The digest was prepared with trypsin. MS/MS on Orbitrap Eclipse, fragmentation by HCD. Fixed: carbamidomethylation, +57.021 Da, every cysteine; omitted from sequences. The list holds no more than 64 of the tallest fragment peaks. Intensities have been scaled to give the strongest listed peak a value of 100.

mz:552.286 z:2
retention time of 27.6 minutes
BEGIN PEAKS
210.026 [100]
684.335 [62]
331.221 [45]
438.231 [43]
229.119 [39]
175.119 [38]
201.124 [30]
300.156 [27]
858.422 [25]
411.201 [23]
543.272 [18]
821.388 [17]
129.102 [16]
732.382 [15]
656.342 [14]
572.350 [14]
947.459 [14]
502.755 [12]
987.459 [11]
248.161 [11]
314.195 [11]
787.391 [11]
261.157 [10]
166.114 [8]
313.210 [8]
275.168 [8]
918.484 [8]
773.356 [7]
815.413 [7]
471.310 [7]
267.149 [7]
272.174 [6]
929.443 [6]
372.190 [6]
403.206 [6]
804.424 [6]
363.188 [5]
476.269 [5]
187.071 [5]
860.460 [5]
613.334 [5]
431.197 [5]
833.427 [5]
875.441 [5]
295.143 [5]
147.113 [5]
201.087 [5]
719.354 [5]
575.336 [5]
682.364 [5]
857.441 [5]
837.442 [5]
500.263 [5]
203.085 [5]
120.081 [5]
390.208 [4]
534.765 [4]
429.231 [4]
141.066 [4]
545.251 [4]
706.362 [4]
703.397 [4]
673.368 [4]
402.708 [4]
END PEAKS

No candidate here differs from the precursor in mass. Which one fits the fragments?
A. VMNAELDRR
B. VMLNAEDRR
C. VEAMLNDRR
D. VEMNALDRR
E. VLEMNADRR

Answer: C

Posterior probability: 99%
Fragment annotation: 175.119 [y1], 201.087 [internal EA], 201.124 [a2], 203.085 [internal AM], 229.119 [b2], 300.156 [b3], 313.210 [y2-18], 314.195 [y2-17], 331.221 [y2], 402.708 [y6^2], 429.231 [y7-18^2], 431.197 [b4], 438.231 [y7^2], 502.755 [y8^2], 543.272 [precursor-18^2], 656.342 [y5-17], 673.368 [y5], 773.356 [b7], 787.391 [y6-17], 804.424 [y6], 857.441 [y7-18], 858.422 [y7-17], 875.441 [y7], 929.443 [b8], 987.459 [y8-17]